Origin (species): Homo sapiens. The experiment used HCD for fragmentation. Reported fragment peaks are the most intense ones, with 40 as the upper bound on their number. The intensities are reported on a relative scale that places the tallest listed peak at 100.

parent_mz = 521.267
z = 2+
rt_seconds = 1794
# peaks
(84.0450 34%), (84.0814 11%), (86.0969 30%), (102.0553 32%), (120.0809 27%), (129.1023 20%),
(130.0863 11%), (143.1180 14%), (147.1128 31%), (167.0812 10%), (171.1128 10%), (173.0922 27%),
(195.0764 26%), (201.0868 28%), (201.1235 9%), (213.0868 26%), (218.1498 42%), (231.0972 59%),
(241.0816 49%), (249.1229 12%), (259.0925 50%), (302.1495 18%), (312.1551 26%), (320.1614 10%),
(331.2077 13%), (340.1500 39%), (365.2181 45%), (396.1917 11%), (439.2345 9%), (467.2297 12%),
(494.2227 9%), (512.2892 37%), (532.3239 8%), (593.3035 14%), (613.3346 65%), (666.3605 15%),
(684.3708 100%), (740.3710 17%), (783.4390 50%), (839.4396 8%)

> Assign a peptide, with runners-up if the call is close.
#1 EEVATFFAK 0.99

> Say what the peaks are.
mz,ion
84.05,imm(E-H2O)
84.08,imm(K-NH3)
102.06,a1
120.08,imm(F)
129.10,y1-H2O
130.09,y1-NH3
143.12,internal VA-CO
147.11,y1
171.11,internal VA
173.09,internal AT
201.12,y2-NH3
218.15,y2
231.10,a2
241.08,b2-H2O
249.12,internal TF
259.09,b2
302.15,internal ATF-H2O
320.16,internal ATF
340.15,b3-H2O
365.22,y3
396.19,internal TFF
467.23,internal ATFF
512.29,y4
613.33,y5
666.36,y6-H2O
684.37,y6
783.44,y7

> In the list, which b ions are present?
b2.

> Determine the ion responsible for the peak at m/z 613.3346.
The identity of the m/z 613.3346 peak is y5: the last 5 residues (TFFAK), charge 1+.